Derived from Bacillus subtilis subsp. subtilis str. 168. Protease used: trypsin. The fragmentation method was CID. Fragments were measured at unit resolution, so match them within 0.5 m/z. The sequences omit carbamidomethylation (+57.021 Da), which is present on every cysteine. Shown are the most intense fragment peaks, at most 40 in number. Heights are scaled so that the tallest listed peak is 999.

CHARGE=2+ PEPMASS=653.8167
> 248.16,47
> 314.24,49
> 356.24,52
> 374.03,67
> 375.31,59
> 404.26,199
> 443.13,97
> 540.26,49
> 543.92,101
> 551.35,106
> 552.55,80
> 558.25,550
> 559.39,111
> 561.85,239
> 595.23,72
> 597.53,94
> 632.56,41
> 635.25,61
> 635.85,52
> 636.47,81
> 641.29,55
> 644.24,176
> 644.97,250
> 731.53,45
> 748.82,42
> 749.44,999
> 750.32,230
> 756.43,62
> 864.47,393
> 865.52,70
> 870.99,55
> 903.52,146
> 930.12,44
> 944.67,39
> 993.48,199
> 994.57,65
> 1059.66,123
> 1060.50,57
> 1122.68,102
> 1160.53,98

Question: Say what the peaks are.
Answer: y2 (248.16); y3 (404.26); y4 (551.35); y6 (749.44); y6 2+ (375.31); y7 (864.47); y8 (993.48); y9 (1122.68); y9 2+ (561.85); y10 2+ (597.53); b3 (314.24); b4 (443.13); b5 (558.25); b7 (756.43); b8 (903.52); b9 (1059.66); b10 (1160.53); y6-H2O (731.53); b5-H2O (540.26); parent-H2O 2+ (644.97); b5 13C (559.39); y6 13C (750.32); y7 13C (865.52); y8 13C (994.57); b9 13C (1060.50)

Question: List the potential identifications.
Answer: LAEEDPTFRTQ
Conf.: 99%
Alternative assignments: none

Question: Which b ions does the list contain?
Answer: b3, b4, b5, b7, b8, b9 and b10.